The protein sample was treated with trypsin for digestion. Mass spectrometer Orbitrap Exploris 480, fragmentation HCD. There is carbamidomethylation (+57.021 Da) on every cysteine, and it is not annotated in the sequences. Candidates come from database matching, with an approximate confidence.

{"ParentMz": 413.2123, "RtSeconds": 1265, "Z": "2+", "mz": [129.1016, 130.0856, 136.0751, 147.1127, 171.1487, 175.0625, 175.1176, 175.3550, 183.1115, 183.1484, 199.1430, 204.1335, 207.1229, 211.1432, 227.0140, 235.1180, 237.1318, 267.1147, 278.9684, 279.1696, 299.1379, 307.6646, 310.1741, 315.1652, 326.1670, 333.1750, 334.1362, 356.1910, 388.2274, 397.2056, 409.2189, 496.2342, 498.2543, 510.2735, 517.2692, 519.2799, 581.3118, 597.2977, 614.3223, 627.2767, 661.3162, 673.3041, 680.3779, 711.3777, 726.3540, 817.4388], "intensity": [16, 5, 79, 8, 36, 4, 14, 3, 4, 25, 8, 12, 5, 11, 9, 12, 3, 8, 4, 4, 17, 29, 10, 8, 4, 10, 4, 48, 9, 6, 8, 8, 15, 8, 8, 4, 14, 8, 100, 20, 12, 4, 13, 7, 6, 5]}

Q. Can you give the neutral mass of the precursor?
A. That works out to 824.410 Da: (m/z − 1.00728) × 2.

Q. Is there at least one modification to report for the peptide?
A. None.

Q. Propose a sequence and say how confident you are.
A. VVMYEGK - 0.99

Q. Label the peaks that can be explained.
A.
m/z 129.1016: y1-H2O
m/z 130.0856: y1-NH3
m/z 136.0751: immonium Y
m/z 147.1127: y1
m/z 171.1487: a2
m/z 199.1430: b2
m/z 204.1335: y2
m/z 315.1652: y3-H2O
m/z 333.1750: y3
m/z 496.2342: y4
m/z 627.2767: y5